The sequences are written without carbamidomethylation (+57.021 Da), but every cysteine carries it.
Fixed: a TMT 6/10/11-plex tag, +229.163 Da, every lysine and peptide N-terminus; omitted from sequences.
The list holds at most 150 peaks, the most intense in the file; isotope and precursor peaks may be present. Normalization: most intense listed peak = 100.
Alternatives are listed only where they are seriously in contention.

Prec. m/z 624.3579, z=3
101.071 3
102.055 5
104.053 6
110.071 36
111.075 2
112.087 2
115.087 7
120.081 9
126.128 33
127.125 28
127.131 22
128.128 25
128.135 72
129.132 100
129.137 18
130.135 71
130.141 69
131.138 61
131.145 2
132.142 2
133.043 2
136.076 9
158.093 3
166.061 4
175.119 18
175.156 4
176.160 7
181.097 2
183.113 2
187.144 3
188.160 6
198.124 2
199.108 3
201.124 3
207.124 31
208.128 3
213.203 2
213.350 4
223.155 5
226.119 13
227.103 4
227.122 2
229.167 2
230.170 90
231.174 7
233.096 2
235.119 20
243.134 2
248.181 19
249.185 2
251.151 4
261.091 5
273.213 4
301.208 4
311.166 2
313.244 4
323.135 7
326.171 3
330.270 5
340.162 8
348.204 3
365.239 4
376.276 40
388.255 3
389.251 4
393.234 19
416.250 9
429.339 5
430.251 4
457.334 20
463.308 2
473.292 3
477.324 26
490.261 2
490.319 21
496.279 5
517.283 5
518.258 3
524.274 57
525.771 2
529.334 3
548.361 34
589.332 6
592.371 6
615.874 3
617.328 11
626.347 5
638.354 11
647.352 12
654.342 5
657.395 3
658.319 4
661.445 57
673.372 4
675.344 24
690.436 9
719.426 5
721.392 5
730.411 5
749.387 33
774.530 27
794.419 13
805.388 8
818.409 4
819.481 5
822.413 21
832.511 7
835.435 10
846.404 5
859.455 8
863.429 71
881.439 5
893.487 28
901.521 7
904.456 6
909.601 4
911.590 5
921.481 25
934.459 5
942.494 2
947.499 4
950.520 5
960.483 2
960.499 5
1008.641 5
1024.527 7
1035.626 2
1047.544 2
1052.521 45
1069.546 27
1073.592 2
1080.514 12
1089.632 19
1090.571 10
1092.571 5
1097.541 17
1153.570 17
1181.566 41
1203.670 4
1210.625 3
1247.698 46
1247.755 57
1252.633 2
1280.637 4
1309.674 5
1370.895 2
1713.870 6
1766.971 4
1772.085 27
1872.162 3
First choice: YMPQNPHIIATK [very high, 99%]
PTMs: only the fixed ones
Chemical formula: C80[13C]8H141N19[15N]2O21S
Monoisotopic mass: 1870.0541 Da
Precursor error: -1.2 ppm
Cleavages seen: 10 of 11
Protein: Histone-binding protein RBBP7 (RBBP7, Q16576)
Protein's organism: Homo sapiens
Measured neutral mass: 1870.052 Da
Marked peaks:
mz,ion
129.132,tag reporter
230.170,intact tag
128.135,tag reporter
863.429,b5
130.135,tag reporter
130.141,tag reporter
131.138,tag reporter
661.445,y4
524.274,b2
376.276,y1
110.071,imm H
548.361,y3
749.387,b4
126.128,tag reporter
127.125,tag reporter
1069.546,a7
774.530,y5
477.324,y2
128.128,tag reporter
127.131,tag reporter
393.234,b1
129.137,tag reporter
1097.541,b7
1080.514,b7-NH3
835.435,a5
136.076,imm Y
340.162,int. PQN
231.174,intact tag iso1
104.053,imm M
911.590,y6
1008.641,y7
846.404,b5-NH3
721.392,a4
496.279,a2
365.239,a1
101.071,imm Q
348.204,int. PHI
1210.625,b8
111.075,imm H iso1
960.483,b6
132.142,tag reporter iso1
131.145,tag reporter

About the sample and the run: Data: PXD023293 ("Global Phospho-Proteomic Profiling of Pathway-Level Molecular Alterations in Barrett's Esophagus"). Sample origin: Homo sapiens. Conditions of this sample: material: esophageal biopsy; multiplexed: Barrett's esophagus, paired adjacent normal and non-Barrett's control biopsies. Cleavage enzyme: trypsin. MS used: Q Exactive HF-X. Peaks come from MaxQuant's processed lists, in which most multiply charged fragments are given as 1+.